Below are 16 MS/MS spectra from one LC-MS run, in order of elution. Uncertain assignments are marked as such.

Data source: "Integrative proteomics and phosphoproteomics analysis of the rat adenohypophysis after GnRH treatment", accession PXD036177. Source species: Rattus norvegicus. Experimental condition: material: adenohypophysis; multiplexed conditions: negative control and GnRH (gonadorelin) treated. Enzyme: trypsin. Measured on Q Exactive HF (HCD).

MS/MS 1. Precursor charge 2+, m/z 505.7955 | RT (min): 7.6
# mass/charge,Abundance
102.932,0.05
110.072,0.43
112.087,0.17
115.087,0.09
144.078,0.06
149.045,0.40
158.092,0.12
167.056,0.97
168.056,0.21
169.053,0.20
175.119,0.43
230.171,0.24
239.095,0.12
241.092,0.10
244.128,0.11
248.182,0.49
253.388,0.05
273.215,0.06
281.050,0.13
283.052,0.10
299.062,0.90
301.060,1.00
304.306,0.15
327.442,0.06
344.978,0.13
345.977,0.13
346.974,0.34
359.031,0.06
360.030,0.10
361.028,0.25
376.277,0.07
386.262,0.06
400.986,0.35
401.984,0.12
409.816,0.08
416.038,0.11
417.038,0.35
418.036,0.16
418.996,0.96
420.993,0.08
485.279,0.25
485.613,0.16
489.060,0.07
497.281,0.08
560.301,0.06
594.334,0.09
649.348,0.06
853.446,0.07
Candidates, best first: none found

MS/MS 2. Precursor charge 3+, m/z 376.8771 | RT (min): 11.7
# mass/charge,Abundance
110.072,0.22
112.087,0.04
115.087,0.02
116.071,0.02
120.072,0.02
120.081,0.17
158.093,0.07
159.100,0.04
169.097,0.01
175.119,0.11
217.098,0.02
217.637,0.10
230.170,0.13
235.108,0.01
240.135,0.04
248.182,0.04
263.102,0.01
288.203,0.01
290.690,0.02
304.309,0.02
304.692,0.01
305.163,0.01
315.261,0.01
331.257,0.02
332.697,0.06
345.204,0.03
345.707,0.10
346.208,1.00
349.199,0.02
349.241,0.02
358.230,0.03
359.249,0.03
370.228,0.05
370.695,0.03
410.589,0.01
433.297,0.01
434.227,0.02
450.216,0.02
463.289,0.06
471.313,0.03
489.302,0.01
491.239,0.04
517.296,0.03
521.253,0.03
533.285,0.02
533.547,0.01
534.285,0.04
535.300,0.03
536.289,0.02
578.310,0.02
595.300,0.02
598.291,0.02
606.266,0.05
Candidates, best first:
1. (+229.16)-QIHAGSMR | 65%
Peak labels: imm(H) = 110.072; imm(R-NH3) = 112.087; y1-NH3 = 158.093; y1 = 175.119; y4-NH3++ = 217.098; cleaved tag = 230.170; b3++ = 304.692; b1 = 358.230; y4 = 450.216; b2 = 471.313; y5 = 521.253

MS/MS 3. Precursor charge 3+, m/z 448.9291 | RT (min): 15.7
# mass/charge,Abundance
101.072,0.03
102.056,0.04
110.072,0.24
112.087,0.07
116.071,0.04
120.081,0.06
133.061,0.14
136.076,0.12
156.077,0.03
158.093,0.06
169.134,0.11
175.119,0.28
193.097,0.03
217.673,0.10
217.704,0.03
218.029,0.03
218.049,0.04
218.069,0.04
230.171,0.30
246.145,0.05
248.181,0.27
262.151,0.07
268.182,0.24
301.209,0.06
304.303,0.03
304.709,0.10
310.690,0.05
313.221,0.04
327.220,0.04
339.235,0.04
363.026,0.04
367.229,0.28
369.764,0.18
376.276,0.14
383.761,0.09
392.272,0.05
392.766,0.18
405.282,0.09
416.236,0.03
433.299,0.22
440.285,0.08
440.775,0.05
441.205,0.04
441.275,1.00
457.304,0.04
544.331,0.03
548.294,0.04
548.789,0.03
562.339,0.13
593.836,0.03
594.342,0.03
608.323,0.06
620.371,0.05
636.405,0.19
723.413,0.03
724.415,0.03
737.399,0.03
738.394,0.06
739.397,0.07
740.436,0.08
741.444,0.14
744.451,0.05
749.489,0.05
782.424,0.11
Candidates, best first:
1. (+229.16)-HPVGYEGK(+229.16) | 95%
PTMs: a TMT 6/10/11-plex tag on the N-terminus and a TMT 6/10/11-plex tag on K8; Theoretical neutral mass: 1343.7603 Da; Source protein: Dimethylaniline monooxygenase [N-oxide-forming] 2 (Fmo2, Q6IRI9); Location: 178-185
Peak labels: imm(E) = 102.056; imm(H) = 110.072; imm(Y) = 136.076; cleaved tag = 230.171; b4++ = 310.690; a1 = 339.235; b1 = 367.229; y1 = 376.276; y2 = 433.299; y3-H2O = 544.331; y3 = 562.339; b4 = 620.371; y5 = 782.424

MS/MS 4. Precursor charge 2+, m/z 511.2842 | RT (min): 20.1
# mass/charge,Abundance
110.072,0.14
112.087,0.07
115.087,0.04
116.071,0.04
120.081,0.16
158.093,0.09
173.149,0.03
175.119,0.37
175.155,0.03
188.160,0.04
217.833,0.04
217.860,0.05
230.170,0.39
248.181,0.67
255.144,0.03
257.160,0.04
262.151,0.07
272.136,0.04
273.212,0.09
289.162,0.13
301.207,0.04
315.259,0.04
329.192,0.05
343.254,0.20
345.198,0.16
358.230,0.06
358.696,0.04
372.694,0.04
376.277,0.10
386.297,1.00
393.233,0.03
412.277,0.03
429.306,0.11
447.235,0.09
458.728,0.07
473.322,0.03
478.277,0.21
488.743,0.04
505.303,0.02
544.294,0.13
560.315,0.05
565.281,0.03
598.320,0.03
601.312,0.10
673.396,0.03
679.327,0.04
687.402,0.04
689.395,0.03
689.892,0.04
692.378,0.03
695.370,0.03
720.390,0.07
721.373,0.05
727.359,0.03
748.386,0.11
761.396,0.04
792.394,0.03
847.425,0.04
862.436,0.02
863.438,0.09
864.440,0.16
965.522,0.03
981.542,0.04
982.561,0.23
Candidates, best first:
1. (+229.16)-AGADGFVR | 75%
Peak labels: imm(R-NH3) = 112.087; imm(F) = 120.081; y1-NH3 = 158.093; y1 = 175.119; cleaved tag = 230.170; y2-NH3 = 257.160; a1 = 273.212; b1 = 301.207; b2 = 358.230; y4 = 478.277; b4 = 544.294; b5 = 601.312; a6 = 720.390; y7 = 721.373; b6 = 748.386

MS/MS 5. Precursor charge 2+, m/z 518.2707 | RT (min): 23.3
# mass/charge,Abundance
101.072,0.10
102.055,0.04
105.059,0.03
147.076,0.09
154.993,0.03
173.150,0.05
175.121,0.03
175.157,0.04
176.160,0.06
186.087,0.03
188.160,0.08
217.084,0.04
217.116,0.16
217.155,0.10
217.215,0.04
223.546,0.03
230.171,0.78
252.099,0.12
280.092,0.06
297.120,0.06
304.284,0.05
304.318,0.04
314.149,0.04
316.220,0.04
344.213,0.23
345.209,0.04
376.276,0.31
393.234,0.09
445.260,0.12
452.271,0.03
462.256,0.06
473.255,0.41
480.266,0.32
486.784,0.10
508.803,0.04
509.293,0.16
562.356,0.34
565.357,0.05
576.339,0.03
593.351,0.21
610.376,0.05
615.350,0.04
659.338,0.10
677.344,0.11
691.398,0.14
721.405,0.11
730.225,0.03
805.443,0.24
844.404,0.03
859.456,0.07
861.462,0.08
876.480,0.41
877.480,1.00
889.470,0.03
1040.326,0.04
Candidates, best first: no reliable match

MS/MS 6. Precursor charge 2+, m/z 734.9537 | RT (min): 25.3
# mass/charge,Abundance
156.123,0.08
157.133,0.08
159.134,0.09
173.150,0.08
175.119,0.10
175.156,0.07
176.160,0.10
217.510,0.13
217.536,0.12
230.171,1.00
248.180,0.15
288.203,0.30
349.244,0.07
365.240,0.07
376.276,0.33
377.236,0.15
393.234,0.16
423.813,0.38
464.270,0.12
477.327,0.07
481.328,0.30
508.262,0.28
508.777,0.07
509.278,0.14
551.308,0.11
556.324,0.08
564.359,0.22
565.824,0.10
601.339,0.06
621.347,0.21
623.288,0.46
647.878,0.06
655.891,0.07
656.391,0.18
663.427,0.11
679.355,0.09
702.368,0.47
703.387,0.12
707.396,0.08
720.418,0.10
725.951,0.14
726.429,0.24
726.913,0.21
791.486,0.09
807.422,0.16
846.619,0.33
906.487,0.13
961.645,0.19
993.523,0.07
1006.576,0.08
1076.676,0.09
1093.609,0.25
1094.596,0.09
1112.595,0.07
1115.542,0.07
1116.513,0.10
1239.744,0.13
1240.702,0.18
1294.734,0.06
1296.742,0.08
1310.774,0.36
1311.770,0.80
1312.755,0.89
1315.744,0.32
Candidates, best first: unassigned

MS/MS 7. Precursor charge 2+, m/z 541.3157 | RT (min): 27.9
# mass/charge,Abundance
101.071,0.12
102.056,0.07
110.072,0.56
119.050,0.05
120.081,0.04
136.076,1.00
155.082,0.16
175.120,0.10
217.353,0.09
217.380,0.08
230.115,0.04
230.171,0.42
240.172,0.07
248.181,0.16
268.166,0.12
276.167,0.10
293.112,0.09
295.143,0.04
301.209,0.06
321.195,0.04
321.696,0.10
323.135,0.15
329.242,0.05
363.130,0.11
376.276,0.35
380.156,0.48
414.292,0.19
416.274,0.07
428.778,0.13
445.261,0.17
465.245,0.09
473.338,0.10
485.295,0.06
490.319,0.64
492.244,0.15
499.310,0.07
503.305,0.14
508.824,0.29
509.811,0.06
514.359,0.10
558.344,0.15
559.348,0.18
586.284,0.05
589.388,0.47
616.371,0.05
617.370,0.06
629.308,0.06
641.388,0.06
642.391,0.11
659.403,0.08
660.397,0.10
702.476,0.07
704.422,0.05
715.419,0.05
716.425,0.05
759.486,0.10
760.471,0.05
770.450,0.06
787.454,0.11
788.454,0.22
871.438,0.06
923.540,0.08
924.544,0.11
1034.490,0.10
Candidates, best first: unknown

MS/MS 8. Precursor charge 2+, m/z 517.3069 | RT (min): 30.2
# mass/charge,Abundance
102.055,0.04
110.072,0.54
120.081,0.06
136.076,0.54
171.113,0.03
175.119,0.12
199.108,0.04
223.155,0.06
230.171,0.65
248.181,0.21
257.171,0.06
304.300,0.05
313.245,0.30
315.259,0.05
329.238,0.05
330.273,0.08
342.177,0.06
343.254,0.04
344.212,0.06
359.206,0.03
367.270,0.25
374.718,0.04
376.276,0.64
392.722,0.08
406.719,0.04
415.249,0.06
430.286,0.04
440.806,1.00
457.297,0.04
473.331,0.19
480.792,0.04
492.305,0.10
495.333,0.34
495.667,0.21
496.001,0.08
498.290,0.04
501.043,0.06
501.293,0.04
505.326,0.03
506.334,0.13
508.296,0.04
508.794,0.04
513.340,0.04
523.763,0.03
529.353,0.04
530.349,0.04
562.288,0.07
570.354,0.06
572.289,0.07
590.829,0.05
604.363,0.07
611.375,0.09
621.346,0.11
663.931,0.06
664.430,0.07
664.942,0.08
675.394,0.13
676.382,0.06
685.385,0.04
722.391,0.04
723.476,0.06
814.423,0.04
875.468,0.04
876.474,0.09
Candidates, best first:
1. (+229.16)-NLFAPSR | 55%
Peak labels: imm(F) = 120.081; y1 = 175.119; cleaved tag = 230.171; y3-NH3 = 342.177; b1 = 344.212; y3 = 359.206; b2 = 457.297; parent-H2O++ = 508.296; parent-NH3++ = 508.794; b3 = 604.363; b4 = 675.394

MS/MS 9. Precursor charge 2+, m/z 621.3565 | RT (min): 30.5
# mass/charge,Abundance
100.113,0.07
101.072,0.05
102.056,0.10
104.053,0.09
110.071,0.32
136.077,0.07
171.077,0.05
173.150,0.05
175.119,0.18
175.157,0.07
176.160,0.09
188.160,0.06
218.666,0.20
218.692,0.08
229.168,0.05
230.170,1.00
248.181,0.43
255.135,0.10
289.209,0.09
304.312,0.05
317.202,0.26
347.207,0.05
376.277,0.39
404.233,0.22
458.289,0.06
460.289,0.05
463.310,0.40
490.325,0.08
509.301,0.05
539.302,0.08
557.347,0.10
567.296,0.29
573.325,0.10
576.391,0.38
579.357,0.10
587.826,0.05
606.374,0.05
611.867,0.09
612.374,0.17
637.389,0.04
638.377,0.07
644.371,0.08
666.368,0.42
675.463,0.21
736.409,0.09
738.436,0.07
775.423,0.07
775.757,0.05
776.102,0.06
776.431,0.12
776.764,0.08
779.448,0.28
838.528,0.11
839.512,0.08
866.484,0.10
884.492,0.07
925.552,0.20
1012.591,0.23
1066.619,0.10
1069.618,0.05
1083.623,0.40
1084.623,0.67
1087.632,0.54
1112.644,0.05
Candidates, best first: unidentified
Seems to contain ions of: (+229.16)-SSYVLSK(+229.16) (2+), giving y1 = 376.277; b2 = 404.233; y2 = 463.310; b3 = 567.296; y3 = 576.391; b4 = 666.368; y4 = 675.463; b5 = 779.448; y5 = 838.528; b6 = 866.484; y6 = 925.552

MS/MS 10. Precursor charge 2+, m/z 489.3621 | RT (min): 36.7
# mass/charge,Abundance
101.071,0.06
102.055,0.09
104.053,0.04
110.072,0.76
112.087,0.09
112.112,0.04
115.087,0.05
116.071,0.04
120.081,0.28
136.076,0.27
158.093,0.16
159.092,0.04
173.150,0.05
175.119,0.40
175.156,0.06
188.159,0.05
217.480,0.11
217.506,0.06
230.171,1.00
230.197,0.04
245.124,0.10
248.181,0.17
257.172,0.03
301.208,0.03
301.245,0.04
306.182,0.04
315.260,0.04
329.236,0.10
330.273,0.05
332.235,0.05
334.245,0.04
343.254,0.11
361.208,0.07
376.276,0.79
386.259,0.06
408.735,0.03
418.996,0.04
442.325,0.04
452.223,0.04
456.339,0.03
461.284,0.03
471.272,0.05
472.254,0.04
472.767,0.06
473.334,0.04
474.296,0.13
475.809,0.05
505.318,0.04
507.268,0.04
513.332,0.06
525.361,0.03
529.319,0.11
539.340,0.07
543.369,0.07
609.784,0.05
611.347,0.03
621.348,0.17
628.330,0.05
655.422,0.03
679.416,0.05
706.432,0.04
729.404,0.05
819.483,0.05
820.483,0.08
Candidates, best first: unassigned

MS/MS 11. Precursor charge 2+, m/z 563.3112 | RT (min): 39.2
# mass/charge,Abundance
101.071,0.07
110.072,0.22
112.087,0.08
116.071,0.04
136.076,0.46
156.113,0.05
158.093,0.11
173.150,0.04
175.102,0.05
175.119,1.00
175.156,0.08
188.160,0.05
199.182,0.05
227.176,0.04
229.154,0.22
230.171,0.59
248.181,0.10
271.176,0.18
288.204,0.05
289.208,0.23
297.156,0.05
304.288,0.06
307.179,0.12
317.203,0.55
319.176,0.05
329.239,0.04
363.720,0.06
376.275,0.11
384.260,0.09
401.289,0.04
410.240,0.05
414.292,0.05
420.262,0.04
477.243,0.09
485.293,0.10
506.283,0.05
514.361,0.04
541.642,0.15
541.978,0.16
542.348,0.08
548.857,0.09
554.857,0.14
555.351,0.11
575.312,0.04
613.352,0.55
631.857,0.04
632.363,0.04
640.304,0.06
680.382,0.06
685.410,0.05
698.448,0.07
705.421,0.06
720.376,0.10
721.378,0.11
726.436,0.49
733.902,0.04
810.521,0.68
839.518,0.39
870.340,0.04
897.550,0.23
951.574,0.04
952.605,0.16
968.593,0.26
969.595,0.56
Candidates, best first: unknown

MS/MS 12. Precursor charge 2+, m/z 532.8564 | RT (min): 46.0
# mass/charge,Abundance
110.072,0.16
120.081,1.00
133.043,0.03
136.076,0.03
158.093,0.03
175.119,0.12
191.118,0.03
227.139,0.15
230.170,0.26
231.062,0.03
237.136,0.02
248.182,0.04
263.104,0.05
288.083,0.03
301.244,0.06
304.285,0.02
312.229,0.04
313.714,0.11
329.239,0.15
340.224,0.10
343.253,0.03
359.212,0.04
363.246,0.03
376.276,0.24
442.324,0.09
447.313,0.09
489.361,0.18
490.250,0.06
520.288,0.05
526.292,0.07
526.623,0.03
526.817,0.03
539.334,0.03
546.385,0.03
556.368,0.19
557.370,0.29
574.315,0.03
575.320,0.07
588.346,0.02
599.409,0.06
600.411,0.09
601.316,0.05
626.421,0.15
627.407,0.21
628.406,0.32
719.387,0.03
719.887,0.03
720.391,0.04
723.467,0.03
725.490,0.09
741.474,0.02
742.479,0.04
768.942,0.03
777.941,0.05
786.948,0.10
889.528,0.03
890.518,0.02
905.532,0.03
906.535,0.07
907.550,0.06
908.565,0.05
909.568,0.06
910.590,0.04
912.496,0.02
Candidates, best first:
1. (+42.01)-ALIVHLK(+229.16) | 75%
Peak labels: imm(H) = 110.072; b2 = 227.139; cleaved tag = 230.170; a3 = 312.229; b3 = 340.224; y4++ = 363.246; y1 = 376.276; y2 = 489.361; y3 = 626.421; y4 = 725.490

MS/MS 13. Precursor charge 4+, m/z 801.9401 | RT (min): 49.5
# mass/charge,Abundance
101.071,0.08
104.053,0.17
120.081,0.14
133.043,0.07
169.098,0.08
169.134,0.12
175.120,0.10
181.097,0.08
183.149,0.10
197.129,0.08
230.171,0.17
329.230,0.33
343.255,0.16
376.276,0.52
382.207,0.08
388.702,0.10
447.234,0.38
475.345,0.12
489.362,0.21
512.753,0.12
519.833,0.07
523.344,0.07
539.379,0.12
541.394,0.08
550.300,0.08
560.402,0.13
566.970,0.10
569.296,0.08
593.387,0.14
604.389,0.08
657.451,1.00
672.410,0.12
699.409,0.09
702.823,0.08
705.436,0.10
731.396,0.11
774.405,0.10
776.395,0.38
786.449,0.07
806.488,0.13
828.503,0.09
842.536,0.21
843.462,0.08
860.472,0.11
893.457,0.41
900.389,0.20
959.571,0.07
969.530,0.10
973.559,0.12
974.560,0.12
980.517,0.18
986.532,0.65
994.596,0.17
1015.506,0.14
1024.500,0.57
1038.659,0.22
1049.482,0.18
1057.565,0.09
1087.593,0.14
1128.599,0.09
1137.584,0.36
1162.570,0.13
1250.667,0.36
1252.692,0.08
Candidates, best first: unidentified

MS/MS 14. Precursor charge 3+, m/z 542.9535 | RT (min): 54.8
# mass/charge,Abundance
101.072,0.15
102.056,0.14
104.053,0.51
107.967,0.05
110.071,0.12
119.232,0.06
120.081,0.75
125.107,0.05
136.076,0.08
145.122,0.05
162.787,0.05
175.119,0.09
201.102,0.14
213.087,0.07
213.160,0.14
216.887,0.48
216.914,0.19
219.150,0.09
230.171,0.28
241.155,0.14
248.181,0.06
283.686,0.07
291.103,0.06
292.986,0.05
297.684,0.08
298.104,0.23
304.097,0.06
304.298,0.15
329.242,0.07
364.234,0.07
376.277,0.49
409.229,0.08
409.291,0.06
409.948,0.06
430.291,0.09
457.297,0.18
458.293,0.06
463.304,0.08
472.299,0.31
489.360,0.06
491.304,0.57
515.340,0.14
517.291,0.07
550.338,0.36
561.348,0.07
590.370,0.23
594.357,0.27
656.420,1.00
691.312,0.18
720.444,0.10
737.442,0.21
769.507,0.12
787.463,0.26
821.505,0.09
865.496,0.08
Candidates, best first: unidentified

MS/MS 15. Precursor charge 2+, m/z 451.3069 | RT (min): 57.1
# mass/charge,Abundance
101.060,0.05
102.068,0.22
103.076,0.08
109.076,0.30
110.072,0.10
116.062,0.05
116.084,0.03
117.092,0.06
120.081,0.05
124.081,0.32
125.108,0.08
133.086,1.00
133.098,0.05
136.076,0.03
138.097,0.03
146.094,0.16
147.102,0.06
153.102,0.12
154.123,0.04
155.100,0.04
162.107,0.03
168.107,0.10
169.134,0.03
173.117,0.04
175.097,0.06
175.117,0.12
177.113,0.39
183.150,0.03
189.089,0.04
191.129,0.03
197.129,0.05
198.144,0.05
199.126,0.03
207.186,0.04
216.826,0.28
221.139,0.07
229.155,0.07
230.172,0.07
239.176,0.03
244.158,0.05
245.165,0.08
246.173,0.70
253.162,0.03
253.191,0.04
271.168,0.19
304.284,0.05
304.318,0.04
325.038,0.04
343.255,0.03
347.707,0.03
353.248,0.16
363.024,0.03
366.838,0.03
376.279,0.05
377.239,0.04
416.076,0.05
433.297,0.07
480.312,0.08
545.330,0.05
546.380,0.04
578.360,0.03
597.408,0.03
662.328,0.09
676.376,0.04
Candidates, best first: not identified

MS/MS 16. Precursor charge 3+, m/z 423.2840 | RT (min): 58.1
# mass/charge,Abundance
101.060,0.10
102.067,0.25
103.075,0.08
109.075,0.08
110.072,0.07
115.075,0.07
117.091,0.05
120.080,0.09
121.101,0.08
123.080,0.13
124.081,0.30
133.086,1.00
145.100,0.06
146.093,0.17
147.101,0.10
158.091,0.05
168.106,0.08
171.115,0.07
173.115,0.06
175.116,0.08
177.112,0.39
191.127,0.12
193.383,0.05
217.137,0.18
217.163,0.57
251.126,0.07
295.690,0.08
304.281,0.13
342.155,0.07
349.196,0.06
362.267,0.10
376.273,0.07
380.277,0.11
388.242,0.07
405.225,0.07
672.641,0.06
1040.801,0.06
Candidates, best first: unidentified